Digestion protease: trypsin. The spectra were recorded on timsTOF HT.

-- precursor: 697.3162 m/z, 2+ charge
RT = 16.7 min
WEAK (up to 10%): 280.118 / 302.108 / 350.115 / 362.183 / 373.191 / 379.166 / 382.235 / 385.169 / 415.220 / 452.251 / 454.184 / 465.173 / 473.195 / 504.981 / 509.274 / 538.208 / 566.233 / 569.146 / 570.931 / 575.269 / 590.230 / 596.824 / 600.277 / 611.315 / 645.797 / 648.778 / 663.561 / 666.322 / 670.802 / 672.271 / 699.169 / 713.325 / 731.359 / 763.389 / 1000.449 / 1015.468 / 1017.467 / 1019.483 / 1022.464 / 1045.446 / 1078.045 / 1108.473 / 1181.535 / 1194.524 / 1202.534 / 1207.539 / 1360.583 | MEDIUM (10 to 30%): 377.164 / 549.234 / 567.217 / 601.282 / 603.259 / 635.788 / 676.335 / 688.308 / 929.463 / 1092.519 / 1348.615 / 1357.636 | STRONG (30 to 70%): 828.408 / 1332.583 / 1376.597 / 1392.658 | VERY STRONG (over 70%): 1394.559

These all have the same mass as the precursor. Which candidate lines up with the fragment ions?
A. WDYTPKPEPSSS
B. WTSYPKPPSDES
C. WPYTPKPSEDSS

Option A. How many b and y ions match? 13 for A, 4 for B and 2 for C.

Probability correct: 99%
What each peak is:
y_3: 280.12
b_2: 302.11
y_4: 377.16
internal PKPE: 452.25
b_3: 465.17
b_4: 566.23
b_10(2+): 601.28
y_6: 603.26
b_11-H2O(2+): 635.79
parent-H2O(2+): 688.31
y_7: 731.36
y_8: 828.41
y_9: 929.46
b_8-NH3: 1000.45
b_8: 1017.47
y_10: 1092.52
y_11: 1207.54